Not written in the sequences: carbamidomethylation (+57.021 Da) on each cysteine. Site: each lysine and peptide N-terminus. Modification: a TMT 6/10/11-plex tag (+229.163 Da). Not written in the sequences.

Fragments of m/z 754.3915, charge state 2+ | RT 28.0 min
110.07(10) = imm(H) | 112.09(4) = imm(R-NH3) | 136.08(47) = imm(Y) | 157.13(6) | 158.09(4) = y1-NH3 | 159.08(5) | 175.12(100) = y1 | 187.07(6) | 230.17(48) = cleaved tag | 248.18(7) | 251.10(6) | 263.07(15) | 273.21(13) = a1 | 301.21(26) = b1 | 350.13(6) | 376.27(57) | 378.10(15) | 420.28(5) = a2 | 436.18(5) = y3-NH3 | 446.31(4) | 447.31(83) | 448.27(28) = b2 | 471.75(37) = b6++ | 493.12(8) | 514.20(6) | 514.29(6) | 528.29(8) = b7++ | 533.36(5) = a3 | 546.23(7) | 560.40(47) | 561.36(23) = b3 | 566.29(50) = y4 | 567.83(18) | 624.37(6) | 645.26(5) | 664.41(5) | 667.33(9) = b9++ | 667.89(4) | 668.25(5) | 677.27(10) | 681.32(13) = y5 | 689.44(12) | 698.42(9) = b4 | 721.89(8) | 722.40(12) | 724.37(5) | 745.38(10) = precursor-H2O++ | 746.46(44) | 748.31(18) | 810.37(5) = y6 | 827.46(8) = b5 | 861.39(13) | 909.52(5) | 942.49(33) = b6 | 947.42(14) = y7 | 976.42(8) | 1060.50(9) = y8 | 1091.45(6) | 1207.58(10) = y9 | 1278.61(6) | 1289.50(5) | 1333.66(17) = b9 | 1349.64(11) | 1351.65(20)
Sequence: AFIHEDIYDR
Assignment confidence: near certain
Runners-up: none found
Modified residues: only the fixed ones | Precursor error: +1.0 ppm | Backbone bonds with an ion: 8 of 9 | Precursor neutral mass: 1506.768 Da | Residues the ladder does not order: Y8-D9

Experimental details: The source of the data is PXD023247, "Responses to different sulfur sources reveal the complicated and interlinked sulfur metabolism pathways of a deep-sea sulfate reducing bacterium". Species: Oceanidesulfovibrio marinus. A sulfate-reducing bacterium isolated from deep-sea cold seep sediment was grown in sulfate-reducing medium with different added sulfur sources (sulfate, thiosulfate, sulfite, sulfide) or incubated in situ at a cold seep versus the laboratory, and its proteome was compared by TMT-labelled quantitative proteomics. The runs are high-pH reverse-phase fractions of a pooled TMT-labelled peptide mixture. Digestion protease: trypsin. The instrument in this experiment was Q Exactive Plus; ions were fragmented by HCD.